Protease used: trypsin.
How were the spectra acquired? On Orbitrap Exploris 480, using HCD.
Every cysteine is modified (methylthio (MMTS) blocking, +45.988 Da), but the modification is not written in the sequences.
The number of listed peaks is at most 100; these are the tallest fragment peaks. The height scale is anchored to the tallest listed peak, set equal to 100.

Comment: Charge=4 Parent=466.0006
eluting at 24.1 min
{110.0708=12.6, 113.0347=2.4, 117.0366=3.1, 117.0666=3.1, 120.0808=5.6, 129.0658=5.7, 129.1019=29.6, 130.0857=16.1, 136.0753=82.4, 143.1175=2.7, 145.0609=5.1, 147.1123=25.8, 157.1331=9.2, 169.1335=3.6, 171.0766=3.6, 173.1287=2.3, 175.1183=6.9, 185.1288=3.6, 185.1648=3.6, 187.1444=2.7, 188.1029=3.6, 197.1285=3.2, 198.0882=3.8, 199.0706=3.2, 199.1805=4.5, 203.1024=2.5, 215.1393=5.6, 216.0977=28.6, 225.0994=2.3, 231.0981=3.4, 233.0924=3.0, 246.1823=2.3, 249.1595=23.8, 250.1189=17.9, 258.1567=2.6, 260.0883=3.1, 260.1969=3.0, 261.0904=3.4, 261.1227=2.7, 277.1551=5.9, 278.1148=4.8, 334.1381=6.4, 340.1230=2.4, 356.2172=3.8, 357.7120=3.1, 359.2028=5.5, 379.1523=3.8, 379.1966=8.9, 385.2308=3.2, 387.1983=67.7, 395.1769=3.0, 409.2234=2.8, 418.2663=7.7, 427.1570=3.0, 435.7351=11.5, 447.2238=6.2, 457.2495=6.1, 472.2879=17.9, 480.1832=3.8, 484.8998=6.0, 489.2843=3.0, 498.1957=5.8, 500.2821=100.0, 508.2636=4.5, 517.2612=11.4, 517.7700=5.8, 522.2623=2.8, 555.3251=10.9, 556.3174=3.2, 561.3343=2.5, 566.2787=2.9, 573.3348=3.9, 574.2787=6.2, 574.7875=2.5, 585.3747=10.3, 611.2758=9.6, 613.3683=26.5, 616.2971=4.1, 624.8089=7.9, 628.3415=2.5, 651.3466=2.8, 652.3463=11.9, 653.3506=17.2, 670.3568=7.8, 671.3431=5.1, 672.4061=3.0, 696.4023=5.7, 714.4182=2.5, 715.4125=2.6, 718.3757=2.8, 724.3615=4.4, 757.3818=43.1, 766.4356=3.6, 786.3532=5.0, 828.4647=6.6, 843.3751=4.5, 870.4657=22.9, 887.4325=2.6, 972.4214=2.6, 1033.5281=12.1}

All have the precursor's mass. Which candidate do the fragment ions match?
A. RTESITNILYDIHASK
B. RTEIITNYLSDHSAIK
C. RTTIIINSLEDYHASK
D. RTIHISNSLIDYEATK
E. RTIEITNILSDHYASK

Result: B, RTEIITNYLSDHSAIK. Matching b and y ions: 5 for A, 19 for B, 5 for C, 2 for D and 10 for E.

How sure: firm
Labelled peaks: 500.2821 -> b4, 136.0753 -> Y immonium, 387.1983 -> b3, 757.3818 -> y7, 129.1019 -> y1-18, 216.0977 -> internal-TN, 613.3683 -> b5, 147.1123 -> y1, 249.1595 -> internal-YL-28, 870.4657 -> y8, 250.1189 -> internal-NY-28, 472.2879 -> a4, 130.0857 -> y1-17, 110.0708 -> H immonium, 1033.5281 -> y9, 652.3463 -> y6-18, 435.7351 -> y8^2, 517.2612 -> y9^2, 555.3251 -> y5, 585.3747 -> a5, 157.1331 -> internal-AI-28, 379.1966 -> y7^2, 624.8089 -> y11^2, 670.3568 -> y6, 418.2663 -> y4, 828.4647 -> b7, 277.1551 -> internal-YL, 696.4023 -> b6-18, 215.1393 -> internal-IT, 359.2028 -> a3, 278.1148 -> internal-NY, 508.2636 -> y9-18^2, 616.2971 -> y11-17^2, 356.2172 -> internal-EII, 198.0882 -> internal-TN-18, 188.1029 -> internal-TN-28, 185.1288 -> internal-AI, 231.0981 -> internal-TE, 197.1285 -> internal-IT-18, 357.7120 -> b6^2, 260.1969 -> y2, 427.1570 -> internal-SDHS, 187.1444 -> internal-IT-28, 258.1567 -> b2, 714.4182 -> b6, 203.1024 -> internal-TE-28, 340.1230 -> internal-SDH, 225.0994 -> internal-HS
Probable co-eluting peptide: SGDYLCVK/2 at m/z 465.71, with 145.0609 -> b2, 246.1823 -> y2, 260.0883 -> b3, 395.1769 -> y3, 786.3532 -> y6, 843.3751 -> y7